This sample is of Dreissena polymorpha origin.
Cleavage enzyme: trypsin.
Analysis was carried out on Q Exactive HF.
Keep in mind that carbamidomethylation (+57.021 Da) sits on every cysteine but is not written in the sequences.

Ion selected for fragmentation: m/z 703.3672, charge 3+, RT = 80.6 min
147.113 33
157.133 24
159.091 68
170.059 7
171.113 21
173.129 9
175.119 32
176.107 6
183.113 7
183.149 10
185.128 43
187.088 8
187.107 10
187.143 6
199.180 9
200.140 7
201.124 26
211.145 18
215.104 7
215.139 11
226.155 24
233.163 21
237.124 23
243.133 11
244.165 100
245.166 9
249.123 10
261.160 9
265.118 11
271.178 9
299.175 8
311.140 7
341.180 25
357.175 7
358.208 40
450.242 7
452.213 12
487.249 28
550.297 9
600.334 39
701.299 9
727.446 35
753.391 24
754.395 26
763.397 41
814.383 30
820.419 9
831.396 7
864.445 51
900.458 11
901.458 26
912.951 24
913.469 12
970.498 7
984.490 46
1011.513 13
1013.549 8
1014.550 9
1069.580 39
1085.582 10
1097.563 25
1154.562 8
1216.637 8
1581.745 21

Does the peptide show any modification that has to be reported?
No modification to report.

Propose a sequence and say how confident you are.
GIIWDRENLFTYLENPK
Confidence: very strong

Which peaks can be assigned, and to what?
ion	m/z
y2	244.17
Imm-W	159.09
y7	864.45
b8	984.49
y6	763.40
y3	358.21
y5	600.33
a9	1069.58
y1	147.11
y4	487.25
b9	1097.56
y3-NH3	341.18
y2-H2O	226.16
y12-H2O(2+)	753.39
y14(2+)	912.95
int TY-CO	237.12
int LF-CO	233.16
b2	171.11
y8	1011.51
int LE	243.13
int TY	265.12
int LE-CO	215.14
int FT	249.12
int LF	261.16
int ENL	357.18

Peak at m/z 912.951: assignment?
The ion observed at m/z 912.951 is y14(2+). It represents the last 14 residues (WDRENLFTYLENPK), charge 2+.

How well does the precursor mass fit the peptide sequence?
The calculated m/z is 703.3652, so the error is +2.8 ppm.

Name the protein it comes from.
Cytochrome c domain-containing protein (DPMN_149556, A0A9D4FHL8), residues 62 to 78.